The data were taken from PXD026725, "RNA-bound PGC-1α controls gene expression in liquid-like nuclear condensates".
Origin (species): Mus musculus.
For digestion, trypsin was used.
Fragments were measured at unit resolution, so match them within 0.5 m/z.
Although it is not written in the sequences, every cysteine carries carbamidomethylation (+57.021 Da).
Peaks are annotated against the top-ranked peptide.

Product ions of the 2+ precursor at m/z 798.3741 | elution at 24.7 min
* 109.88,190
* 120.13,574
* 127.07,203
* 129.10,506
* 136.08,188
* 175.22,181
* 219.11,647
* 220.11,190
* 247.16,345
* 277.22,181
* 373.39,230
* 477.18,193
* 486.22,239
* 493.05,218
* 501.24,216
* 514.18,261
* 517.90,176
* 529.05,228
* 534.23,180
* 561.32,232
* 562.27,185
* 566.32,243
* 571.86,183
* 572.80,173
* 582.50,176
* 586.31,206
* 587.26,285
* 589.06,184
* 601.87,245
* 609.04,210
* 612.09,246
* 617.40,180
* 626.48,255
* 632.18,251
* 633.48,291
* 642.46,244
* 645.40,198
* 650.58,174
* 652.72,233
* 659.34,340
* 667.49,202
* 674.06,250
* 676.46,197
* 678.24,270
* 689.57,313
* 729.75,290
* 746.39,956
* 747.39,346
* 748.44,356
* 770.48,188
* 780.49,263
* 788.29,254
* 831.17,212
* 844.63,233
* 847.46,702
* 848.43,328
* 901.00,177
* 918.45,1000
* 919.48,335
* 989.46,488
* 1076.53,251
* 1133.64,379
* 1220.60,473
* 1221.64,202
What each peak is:
918.45 → y10
746.39 → y8
847.46 → y9
219.11 → a2
120.13 → immonium F
989.46 → y11
1220.60 → y14
1133.64 → y13
747.39 → y8 isotope
247.16 → b2
919.48 → y10 isotope
848.43 → y9 isotope
678.24 → b7
1076.53 → y12
501.24 → y5-NH3
1221.64 → y14 isotope
175.22 → y1
Match: VFESGSAATGGNQASGR (very high)
Elemental formula: C64H102N22O26
Monoisotopic mass: 1594.7336 Da
Error: +0.1 ppm
Share of listed intensity explained: 41%
Protein match: Mannosyl-oligosaccharide glucosidase (Mogs, Q80UM7)
Protein positions: 332-348
Specificity: one end was not made by the enzyme
Residues whose order the peaks leave open: V1-F2, G10-G16